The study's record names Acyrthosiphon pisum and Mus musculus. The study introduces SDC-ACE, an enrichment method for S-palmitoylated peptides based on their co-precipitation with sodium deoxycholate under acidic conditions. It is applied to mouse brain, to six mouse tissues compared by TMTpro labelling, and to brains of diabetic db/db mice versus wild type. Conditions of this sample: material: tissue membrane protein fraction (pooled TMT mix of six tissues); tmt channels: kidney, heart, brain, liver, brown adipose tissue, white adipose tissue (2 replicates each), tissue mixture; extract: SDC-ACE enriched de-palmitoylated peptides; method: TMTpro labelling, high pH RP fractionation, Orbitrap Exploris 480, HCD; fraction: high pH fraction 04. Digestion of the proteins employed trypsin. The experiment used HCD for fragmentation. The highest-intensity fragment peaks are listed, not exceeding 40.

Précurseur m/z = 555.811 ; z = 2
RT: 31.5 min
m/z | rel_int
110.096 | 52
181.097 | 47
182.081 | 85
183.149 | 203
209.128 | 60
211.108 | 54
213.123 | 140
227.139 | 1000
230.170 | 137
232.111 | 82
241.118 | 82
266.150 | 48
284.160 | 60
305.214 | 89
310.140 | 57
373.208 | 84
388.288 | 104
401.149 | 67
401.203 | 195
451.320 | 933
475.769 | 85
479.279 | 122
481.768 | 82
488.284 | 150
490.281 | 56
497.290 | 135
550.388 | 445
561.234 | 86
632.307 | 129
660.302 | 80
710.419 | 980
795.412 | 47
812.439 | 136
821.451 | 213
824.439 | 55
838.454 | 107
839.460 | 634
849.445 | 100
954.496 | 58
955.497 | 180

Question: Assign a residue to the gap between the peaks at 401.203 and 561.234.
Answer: Difference 160.031, in line with cysteine (C) with carbamidomethylation (residue mass 160.031).

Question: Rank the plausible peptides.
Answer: ATVEC(+57.02)VK(+304.21) - probable

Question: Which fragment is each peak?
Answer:
- y3, 710.419
- y1, 451.320
- y4, 839.460
- y2, 550.388
- y4-H2O, 821.451
- b4, 401.203
- a6, 632.307
- cleaved tag, 305.214
- b5, 561.234
- a4, 373.208
- b6, 660.302

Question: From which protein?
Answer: Cold shock domain-containing protein E1 (Csde1, Q91W50, Mus musculus), residues 676 to 682.